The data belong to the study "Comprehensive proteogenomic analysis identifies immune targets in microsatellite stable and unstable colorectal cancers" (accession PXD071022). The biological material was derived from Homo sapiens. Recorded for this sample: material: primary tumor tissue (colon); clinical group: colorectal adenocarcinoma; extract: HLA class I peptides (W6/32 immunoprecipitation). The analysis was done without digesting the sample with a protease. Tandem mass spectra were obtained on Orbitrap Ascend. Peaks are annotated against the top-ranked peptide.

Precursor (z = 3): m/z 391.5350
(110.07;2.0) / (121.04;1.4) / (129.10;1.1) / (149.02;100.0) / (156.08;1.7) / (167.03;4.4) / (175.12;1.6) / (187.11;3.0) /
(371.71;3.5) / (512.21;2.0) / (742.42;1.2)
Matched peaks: 175.12 is y1; 742.42 is y6; 371.71 is y6(2+); 187.11 is a2
Top candidate: DVTDPENVKR
Certainty: tentative, 60%
Alternatives: something else, tentative, 40%